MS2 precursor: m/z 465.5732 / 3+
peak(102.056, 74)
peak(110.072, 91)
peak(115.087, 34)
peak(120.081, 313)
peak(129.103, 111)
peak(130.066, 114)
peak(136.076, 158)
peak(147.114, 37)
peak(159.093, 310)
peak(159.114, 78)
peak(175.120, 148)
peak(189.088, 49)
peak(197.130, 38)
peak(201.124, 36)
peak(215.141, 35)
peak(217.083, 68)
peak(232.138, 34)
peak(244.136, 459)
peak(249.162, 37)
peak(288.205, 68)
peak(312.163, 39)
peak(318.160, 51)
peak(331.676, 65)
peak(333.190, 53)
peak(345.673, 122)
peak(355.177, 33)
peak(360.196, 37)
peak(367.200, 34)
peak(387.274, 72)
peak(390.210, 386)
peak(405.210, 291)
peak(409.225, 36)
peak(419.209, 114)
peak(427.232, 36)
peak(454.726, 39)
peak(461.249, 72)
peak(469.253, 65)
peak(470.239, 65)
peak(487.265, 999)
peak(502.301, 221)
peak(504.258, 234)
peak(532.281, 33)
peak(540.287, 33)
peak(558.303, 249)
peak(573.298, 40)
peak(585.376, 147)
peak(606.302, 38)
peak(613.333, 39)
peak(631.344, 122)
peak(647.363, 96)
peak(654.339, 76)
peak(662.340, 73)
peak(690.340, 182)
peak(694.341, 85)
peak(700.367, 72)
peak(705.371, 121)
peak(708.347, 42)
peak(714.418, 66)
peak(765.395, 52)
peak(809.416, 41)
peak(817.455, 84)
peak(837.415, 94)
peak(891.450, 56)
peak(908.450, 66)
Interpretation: SVT[Dehydrated]PHWFAPGTGR
P(correct): 0.75
Close rivals: S[Dehydrated]VTPHWFAPGTGR, probability 0.10
The peaks do not settle the modification site.
From protein: Transporter, putative (DVU_0766, Q72E13) | Measured neutral mass: 1393.698 Da
Fragment assignments (top candidate): {"Imm-H": 110.072, "Imm-F": 120.081, "Imm-W": 159.093, "a2": 159.114, "y1": 175.120, "y2": 232.138, "y5++": 244.136, "int T[Dehydrated]PH": 318.160, "y3": 333.190, "b6++": 345.673, "b4": 367.200, "y4": 390.210, "b7++": 419.209, "b8++": 454.726, "y5-H2O": 469.253, "y5-NH3": 470.239, "y5": 487.265, "b5": 504.258, "y6-H2O": 540.287, "y6": 558.303, "y12++": 654.339, "a6": 662.340, "b6": 690.340, "y7": 705.371, "a7": 809.416, "b7": 837.415, "y8": 891.450, "b8": 908.450}

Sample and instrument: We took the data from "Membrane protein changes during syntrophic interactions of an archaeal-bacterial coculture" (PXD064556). The study covers Nitratidesulfovibrio vulgaris str. Hildenborough and Methanococcus maripaludis S2. Sample conditions: material: whole cells; medium: CCMA medium, anaerobic, 37 °C; time: stationary phase. enzyme=trypsin. The instrument in this experiment was Orbitrap Exploris 480; ions were fragmented by HCD.